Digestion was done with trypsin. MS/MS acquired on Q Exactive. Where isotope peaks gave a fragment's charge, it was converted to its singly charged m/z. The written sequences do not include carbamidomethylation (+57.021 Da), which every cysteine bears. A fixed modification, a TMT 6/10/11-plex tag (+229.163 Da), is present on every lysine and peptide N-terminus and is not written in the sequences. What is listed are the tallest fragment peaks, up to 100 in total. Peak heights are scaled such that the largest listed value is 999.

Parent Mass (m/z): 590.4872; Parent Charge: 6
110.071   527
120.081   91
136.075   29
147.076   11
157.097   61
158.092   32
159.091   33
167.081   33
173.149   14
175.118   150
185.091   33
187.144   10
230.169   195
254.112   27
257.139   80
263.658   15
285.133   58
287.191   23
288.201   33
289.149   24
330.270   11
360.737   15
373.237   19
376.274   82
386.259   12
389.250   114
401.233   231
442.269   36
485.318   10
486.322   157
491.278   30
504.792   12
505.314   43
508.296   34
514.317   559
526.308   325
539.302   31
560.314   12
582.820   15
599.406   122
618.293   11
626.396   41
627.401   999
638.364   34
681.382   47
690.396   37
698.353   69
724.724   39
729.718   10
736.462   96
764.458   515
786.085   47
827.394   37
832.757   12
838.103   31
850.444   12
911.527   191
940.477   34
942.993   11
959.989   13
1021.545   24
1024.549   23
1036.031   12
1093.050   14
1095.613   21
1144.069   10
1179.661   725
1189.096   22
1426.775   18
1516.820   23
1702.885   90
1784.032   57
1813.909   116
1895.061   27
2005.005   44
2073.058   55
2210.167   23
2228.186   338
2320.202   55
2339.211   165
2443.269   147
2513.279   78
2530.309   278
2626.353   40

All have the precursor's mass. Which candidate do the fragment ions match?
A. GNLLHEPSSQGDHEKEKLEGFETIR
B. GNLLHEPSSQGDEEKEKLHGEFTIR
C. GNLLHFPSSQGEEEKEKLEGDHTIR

Candidate C.

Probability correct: 99%
Annotated peaks: 110.071 = imm. H, 120.081 = imm. F, 157.097 = int(PS-CO), 158.092 = y(1)-NH3, 167.081 = int(PS-H2O), 175.118 = y(1), 185.091 = int(PS), 230.169 = cleaved tag, 257.139 = int(HF-CO), 263.658 = y(4)^2+, 285.133 = int(HF), 287.191 = b(1), 288.201 = y(2), 373.237 = a(2), 389.250 = y(3), 401.233 = b(2), 486.322 = a(3), 504.792 = b(7)^2+, 508.296 = y(4)-H2O, 514.317 = b(3), 526.308 = y(4), 539.302 = b(8)-H2O^2+, 582.820 = b(9)-H2O^2+, 599.406 = a(4), 627.401 = b(4), 638.364 = y(12)^3+, 681.382 = y(13)^3+, 698.353 = y(6), 736.462 = a(5), 764.458 = b(5), 786.085 = y(16)^3+, 827.394 = y(7), 911.527 = b(6), 940.477 = y(8), 1095.613 = b(8), 1426.775 = y(10), 1784.032 = y(11), 1895.061 = y(12)-H2O, 2210.167 = y(15)-H2O, 2228.186 = y(15), 2339.211 = y(16)-NH3, 2443.269 = y(17), 2513.279 = y(18)-NH3, 2530.309 = y(18)